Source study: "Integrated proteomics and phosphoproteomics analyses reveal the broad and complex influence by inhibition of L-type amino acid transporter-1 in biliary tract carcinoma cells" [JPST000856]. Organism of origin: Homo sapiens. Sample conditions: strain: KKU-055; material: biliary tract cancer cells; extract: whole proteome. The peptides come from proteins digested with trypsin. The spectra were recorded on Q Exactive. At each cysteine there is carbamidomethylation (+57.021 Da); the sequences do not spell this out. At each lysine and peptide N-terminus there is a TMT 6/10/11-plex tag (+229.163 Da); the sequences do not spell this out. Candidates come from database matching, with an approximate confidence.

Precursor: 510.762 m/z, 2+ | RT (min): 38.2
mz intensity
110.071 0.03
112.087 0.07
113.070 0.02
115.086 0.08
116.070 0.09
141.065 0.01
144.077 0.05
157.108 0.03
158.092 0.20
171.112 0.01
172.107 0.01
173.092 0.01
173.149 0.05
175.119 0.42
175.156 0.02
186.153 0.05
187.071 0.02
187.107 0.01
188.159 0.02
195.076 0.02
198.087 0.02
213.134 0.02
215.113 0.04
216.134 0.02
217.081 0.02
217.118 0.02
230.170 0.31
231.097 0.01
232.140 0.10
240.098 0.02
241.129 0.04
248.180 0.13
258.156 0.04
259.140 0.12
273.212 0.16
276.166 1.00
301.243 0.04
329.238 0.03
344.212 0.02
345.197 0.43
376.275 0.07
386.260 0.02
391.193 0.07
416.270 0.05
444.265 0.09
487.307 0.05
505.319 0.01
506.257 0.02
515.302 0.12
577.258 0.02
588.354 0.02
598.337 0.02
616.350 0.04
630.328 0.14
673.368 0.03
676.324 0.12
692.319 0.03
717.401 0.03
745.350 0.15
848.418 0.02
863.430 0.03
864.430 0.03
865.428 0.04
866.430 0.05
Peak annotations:
immonium R-NH3	112.087
y1-H2O	157.108
y1-NH3	158.092
int. VA	171.112
y1	175.119
int. AD	187.071
int. DT	217.081
whole tag	230.170
y2-H2O	258.156
y2-NH3	259.140
y2	276.166
b1	345.197
y3	391.193
a2	416.270
b2	444.265
a3	487.307
b3	515.302
y5	577.258
b4	630.328
y6	676.324
b5	745.350
Possible peptides:
1. N[+0.9840]VADDTR	99%
Modified residues: deamidation on N1
Molecular formula: C38[13C]4H70N11[15N]O17
Explained intensity: 68%
Backbone bonds with an ion: 6 of 6
From protein: Serine/arginine-rich splicing factor 10 (SRSF10, O75494)
Protein positions: 16-22
Observed mass: 1019.509 Da
Order not shown by the fragments: none